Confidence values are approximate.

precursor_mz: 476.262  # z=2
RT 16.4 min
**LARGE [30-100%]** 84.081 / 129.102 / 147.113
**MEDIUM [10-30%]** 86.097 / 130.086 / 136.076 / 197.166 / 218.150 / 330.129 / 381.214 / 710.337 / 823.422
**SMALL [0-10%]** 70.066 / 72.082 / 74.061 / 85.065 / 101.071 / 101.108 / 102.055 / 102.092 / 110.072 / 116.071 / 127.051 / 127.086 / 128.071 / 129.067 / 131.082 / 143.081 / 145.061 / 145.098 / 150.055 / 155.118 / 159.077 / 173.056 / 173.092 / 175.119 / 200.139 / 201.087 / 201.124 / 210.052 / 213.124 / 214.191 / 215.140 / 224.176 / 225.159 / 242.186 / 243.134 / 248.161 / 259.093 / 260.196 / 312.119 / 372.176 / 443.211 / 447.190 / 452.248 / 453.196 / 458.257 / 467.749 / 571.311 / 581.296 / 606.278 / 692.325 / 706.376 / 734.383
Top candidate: KIEEAYAK (99%)
PTMs: none; Theoretical neutral mass: 950.5073 Da; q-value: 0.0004
Identified fragments: 147.11 y1 +K, 218.15 y2 +A, 381.21 y3 +Y, 452.25 y4 +A, 581.30 y5 +E, 710.34 y6 +E, 823.42 y7 +I, 242.19 b2 +KI, 571.31 b5 +EEA, 129.10 y1-H2O, 130.09 y1-NH3, 200.14 y2-H2O, 201.12 y2-NH3, 692.33 y6-H2O, 224.18 b2-H2O, 225.16 b2-NH3, 101.11 a1, 214.19 a2, 467.75 precursor-NH3 2+, 312.12 int(EEA-H2O), 330.13 int(EEA), 372.18 int(IEE), 443.21 int(IEEA), 84.08 imm K-NH3, 86.10 imm L/I, 102.06 imm E, 136.08 imm Y

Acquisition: The study covers Caenorhabditis elegans and Homo sapiens. The peptides come from proteins digested with trypsin. Note that the data were acquired on Q Exactive HF with HCD fragmentation.